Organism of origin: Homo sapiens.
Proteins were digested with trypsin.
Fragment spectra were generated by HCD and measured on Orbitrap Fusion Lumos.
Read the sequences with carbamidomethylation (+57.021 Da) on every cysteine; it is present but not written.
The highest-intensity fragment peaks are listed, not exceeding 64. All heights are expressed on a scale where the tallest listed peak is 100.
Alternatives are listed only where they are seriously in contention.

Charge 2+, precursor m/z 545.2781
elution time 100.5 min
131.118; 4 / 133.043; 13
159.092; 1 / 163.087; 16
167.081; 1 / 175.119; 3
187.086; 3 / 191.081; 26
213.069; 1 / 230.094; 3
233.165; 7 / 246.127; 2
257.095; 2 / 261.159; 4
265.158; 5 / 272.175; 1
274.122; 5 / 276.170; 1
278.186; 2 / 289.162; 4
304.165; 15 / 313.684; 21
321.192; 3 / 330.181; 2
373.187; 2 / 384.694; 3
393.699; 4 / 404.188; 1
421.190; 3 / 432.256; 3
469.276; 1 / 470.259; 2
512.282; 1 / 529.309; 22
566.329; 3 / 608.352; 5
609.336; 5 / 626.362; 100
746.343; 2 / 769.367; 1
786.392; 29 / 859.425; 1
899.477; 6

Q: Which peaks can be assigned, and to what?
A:
ion	m/z
y1 +R	175.119
y4 +GSL	432.256
y5 +P	529.309
y5^2+	265.158
y6 +P	626.362
y6^2+	313.684
y7 +C	786.392
y7^2+	393.699
y8 +L	899.477
b1 +(carb)-F	191.081
b2 +L	304.165
y5-17	512.282
y6-18	608.352
y6-17	609.336
y7-17	769.367
y7-18^2+	384.694
a1	163.087
a2	276.170
internal LC-28	246.127
internal LC	274.122
immonium C(cam)	133.043

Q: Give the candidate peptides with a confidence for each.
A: (carb)-FLCPPGSLR
Posterior probability: 0.90
Other candidates: none close

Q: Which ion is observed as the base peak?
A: Assignment for m/z 626.362: y6, i.e. the last 6 residues (PPGSLR), charge 1+.

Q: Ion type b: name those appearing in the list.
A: b1 and b2.

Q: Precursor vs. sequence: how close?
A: Using the theoretical m/z of 545.2791, one obtains an error of -1.9 ppm.